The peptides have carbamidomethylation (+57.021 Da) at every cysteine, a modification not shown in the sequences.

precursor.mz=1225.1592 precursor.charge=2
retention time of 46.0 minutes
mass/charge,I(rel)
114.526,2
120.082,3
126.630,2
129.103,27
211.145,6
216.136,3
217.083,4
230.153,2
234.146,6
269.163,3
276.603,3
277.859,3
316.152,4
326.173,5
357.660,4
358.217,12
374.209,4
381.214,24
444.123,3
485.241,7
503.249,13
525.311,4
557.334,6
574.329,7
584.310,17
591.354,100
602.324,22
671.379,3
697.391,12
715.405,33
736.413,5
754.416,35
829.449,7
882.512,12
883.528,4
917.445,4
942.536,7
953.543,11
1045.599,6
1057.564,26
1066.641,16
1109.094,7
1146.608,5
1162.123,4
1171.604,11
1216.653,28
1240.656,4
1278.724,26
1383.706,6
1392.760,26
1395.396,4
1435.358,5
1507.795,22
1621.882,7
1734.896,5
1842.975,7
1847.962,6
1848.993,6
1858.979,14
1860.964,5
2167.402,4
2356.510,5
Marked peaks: 591.354 -> y5, 754.416 -> y6, 715.405 -> b7, 1216.653 -> precursor-NH3^2+, 129.103 -> y1-H2O, 1057.564 -> b10, 1278.724 -> y11, 1392.760 -> y12, 381.214 -> y3, 602.324 -> b6, 1507.795 -> y13, 584.310 -> b6-H2O, 1066.641 -> y9, 1858.979 -> b17, 503.249 -> b5, 882.512 -> y7, 697.391 -> b7-H2O, 358.217 -> int(PLF), 1171.604 -> b11, 953.543 -> y8, 574.329 -> y5-NH3, 942.536 -> b9, 485.241 -> b5-H2O, 829.449 -> b8, 1847.962 -> y16, 211.145 -> int(PL), 1383.706 -> b13, 234.146 -> y2, 736.413 -> y6-H2O, 1734.896 -> y15, 326.173 -> int(PDL), 374.209 -> b4, 525.311 -> int(PDLAK), 217.083 -> int(SE), 316.152 -> int(SEV), 216.136 -> y2-H2O, 120.082 -> imm. F, 269.163 -> b3-H2O, 230.153 -> int(TK)
Possible peptides:
1) GTKSEVLNIDNPDLAKYPLFSK: 0.99
Chemical formula: C111H177N27O35
Calculated monoisotopic mass: 2448.2900 Da
Bonds covered: 15 of 21
Source protein: tRNA wybutosine-synthesizing protein 5 (TYW5, A2RUC4)
Location: 192-213
Taxon: Homo sapiens
Residues the ladder does not order: G1-S4, P12-D13, P18-L19, S21-K22

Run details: Organism(s): Homo sapiens. Enzyme: trypsin. Peptide fragmentation: HCD.